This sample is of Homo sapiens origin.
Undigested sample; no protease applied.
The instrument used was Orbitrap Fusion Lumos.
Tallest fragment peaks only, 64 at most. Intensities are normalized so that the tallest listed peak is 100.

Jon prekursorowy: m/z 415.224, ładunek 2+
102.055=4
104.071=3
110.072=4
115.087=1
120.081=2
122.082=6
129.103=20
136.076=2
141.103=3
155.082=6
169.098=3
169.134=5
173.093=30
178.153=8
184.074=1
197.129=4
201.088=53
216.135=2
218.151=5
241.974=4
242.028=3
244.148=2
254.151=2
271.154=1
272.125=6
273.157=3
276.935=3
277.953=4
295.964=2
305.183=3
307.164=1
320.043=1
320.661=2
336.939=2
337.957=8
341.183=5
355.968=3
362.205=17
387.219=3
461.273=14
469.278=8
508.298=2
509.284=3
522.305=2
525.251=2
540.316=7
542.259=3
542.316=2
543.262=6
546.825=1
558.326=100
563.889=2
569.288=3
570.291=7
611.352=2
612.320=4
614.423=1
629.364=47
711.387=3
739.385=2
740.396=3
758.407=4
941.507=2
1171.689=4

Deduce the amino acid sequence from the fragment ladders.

Given a precursor m/z of 415.224 and a charge of 2+, the neutral mass equals 828.433 Da.

y series, C-terminal end first, starting from the mass of water plus a proton (19.018):
y2 218.151: +199.133 = a mass that would fit A + K
y3 305.183: +87.032 = S
y4 362.205: +57.022 = G
y5 461.273: +99.068 = V
y6 558.326: +97.053 = P
y7 629.364: +71.038 = A
y8 758.407: +129.043 = E
From the end of the y ladder to the whole peptide (MH+): 71.03 = A

Starting from a proton (1.007), the b series reads from the N-terminus:
b2 201.088: +200.081 = a mass that would fit A + E, or C + P
b3 272.125: +71.037 = A
b 740.396: +468.271 = a gap that this step does not resolve
Mass difference, last b ion to MH+ minus H2O: 71.03 = A

b 740.396 plus y 218.151 differs from the neutral mass plus two protons by 128.10 = K

The matching sequence is AEAPVGSKA, which has a calculated mass of 828.434 Da.

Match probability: 0.99
Peak annotations:
* 102.055 = E immonium
* 141.103 = internal-AP-CO
* 169.098 = internal-AP
* 169.134 = internal-PV-CO
* 173.093 = a2
* 197.129 = internal-PV
* 201.088 = b2
* 216.135 = internal-SK
* 218.151 = y2
* 254.151 = internal-PVG
* 271.154 = y6-NH3++
* 272.125 = b3
* 273.157 = internal-GSK
* 305.183 = y3
* 341.183 = internal-PVGS
* 362.205 = y4
* 461.273 = y5
* 469.278 = internal-PVGSK
* 540.316 = y6-H2O
* 558.326 = y6
* 611.352 = y7-H2O
* 629.364 = y7
* 740.396 = b8
* 758.407 = y8